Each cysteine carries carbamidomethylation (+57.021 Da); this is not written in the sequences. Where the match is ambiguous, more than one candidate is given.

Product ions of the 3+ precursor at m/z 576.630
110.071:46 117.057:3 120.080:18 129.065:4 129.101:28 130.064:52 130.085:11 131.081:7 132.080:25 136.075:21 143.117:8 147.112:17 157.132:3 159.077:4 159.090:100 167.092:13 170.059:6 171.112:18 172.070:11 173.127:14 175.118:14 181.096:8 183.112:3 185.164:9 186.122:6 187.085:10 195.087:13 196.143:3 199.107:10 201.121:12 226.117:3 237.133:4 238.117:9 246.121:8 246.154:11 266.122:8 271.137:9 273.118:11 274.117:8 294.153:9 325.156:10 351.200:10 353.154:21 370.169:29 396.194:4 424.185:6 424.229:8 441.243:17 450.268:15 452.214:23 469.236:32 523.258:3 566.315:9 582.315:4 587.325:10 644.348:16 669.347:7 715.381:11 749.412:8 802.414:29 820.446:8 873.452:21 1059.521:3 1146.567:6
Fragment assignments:
- y1, 147.11
- y3, 351.20
- y4, 450.27
- y5, 587.33
- y6, 644.35
- y7, 715.38
- y8, 802.41
- y9, 873.45
- y10, 1059.52
- y11, 1146.57
- b2, 199.11
- b4, 370.17
- b5, 469.24
- b6, 582.32
- b7, 669.35
- y1-18, 129.10
- y1-17, 130.09
- b2-18, 181.10
- b3-18, 238.12
- b5-17, 452.21
- a2, 171.11
- a5, 441.24
- internal AG, 129.07
- internal TG-28, 131.08
- internal TG, 159.08
- internal GH-28, 167.09
- internal GN, 172.07
- internal IS-28, 173.13
- internal IS-18, 183.11
- internal GH, 195.09
- internal IS, 201.12
- internal HV, 237.13
- internal SW-28, 246.12
- internal AGH, 266.12
- internal GNV, 271.14
- internal TGN, 273.12
- internal SW, 274.12
- internal GHV, 294.15
- internal SAGH, 353.15
- H immonium, 110.07
- F immonium, 120.08
- W immonium, 159.09
Candidate peptides:
* PTGNVISWASAGHVGFK | almost certain, 99%
Theoretical neutral mass: 1726.8791 Da; Bond coverage: 13 of 16; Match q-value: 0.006; Protein: Small ribosomal subunit protein uS11 (rpsK, P72403); Protein positions: 42-58; Protein's organism: Streptomyces coelicolor; Measured neutral mass: 1726.868 Da; Cleavage: one end was not made by the enzyme; Order taken from the database: P1-T2, G3-N4, G15-F16

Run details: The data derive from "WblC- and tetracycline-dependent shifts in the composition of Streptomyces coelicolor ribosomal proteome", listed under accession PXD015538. Sample species: Streptomyces coelicolor A3(2). Sample details: strain: A3(2); material: 70S ribosome fraction; genotype: wild type; treatment: untreated. Proteins were proteolysed with trypsin. Instrument: Q Exactive (fragmentation by HCD).